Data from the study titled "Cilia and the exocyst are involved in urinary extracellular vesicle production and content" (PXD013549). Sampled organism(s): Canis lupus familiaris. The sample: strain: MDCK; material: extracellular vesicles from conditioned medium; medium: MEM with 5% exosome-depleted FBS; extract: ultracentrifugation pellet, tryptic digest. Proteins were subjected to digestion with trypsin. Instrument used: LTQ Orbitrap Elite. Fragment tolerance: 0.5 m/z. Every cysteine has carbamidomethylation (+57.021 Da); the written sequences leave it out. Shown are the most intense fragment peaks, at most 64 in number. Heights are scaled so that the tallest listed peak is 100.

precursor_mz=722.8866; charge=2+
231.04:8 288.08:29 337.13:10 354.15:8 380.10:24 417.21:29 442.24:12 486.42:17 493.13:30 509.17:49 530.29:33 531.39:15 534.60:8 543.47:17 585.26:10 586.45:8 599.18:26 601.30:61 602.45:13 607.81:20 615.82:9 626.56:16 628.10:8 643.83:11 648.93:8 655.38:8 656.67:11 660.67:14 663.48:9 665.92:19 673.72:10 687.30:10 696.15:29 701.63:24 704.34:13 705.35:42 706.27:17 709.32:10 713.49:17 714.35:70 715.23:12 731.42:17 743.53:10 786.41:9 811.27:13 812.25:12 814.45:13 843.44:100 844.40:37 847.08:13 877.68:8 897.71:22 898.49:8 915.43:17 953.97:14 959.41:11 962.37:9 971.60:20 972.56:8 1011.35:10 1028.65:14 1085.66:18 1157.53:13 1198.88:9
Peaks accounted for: 288.08 -> y2 +LR, 417.21 -> y3 +E, 530.29 -> y4 +I, 601.30 -> y5 +A, 843.44 -> y7 +EL, 971.60 -> y8 +K, 486.42 -> y8(2+), 1085.66 -> y9 +N, 543.47 -> y9(2+), 607.81 -> y10(2+) +E, 231.04 -> b2 +TE, 731.42 -> b6, 915.43 -> b8 +LA, 1157.53 -> b10 +IE, 585.26 -> b5-17, 531.39 -> y4 M+1, 602.45 -> y5 M+1, 972.56 -> y8 M+1
Candidate: TEENKELAIELR (secure)
Modifications: none
Elemental formula: C61H105N17O23
Calculated monoisotopic mass: 1443.7569 Da
Backbone bonds with an ion: 9 of 11
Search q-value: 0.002
Order not fixed by the main ion series: T1-E2, L11-R12